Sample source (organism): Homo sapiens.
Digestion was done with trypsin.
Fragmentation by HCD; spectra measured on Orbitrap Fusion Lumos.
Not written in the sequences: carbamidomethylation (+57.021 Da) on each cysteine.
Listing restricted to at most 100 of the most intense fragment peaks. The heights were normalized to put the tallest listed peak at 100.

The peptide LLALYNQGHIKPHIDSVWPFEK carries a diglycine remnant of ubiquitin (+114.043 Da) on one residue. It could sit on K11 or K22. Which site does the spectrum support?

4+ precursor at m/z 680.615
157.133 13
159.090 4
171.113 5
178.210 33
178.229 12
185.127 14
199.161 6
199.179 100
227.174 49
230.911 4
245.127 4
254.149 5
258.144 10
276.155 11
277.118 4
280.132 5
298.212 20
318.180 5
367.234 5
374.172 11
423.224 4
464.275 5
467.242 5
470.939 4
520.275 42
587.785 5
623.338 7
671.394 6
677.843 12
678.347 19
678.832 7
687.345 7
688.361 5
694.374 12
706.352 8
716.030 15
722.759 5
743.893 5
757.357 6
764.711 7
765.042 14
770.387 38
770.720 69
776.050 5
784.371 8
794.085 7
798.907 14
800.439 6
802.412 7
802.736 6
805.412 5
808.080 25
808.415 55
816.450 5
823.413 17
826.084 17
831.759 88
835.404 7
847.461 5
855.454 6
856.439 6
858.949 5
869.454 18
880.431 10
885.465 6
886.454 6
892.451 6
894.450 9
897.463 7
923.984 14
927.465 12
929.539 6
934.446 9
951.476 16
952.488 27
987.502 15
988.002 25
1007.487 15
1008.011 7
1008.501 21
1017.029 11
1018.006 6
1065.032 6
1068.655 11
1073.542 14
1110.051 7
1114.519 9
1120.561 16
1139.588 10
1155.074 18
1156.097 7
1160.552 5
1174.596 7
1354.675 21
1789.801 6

Agreement with y4 at 520.275, y9 at 1120.561 and y11 at 1354.675 is found for K11 but not for K22. The site of modification is K11; the peptide is LLALYNQGHIK(+114.04)PHIDSVWPFEK.

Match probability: 0.99
Fragment matches: int. LA-CO (157.133) | imm(W) (159.090) | int. LA (185.127) | a2 (199.179) | b2 (227.174) | int. PF (245.127) | y2-H2O (258.144) | y2 (276.155) | int. FE (277.118) | b3 (298.212) | int. PFE (374.172) | y3 (423.224) | y4 (520.275) | y11²⁺ (677.843) | y11²⁺ M+1 (678.347) | y5 (706.352) | y17³⁺ (716.030) | y18³⁺ (770.387) | y18³⁺ M+1 (770.720) | y12²⁺ (798.907) | b13²⁺ (800.439) | y6 (805.412) | y19³⁺ (808.080) | y19³⁺ M+1 (808.415) | b7 (816.450) | y20³⁺ (831.759) | y13²⁺ (855.454) | y21³⁺ (869.454) | y7 (892.451) | y14²⁺ (923.984) | y15²⁺ (952.488) | y8 (1007.487) | y16-NH3²⁺ (1008.011) | y17-NH3²⁺ (1065.032) | y17²⁺ (1073.542) | y9 (1120.561) | y18²⁺ (1155.074) | y11 (1354.675)